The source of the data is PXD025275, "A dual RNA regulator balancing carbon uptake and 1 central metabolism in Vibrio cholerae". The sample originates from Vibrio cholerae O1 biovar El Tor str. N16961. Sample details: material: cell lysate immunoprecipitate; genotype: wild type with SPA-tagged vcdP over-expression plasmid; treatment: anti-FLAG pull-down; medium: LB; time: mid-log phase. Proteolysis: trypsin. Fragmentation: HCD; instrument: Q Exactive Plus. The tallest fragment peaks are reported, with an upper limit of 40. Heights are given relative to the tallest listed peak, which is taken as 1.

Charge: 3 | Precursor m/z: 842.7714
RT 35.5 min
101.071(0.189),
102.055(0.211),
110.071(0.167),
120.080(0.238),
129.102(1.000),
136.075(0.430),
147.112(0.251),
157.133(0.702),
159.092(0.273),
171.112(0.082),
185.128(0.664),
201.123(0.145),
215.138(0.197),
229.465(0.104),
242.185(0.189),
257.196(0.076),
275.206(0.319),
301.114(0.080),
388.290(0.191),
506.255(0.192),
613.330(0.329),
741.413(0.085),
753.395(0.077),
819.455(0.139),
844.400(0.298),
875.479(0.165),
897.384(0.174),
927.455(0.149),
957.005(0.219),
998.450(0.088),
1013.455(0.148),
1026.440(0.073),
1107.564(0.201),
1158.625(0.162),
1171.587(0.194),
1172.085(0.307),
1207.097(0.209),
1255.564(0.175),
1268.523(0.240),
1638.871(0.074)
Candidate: IAEDNAYITIELNTNNEVVIKK with a sodium ion in place of a proton (+21.982 Da) (unlocalised) (40%)
Precursor neutral mass: 2525.292 Da
Peaks accounted for:
147.112  y1
275.206  y2
388.290  y3
1158.625  y10
875.479  y15²⁺
957.005  y16²⁺
1171.587  y20²⁺
1207.097  y21²⁺
185.128  b2
1255.564  b11
129.102  y1-H2O
257.196  y2-H2O
157.133  a2
301.114  int DNA
102.055  imm(E)
136.075  imm(Y)
1172.085  y20²⁺ iso1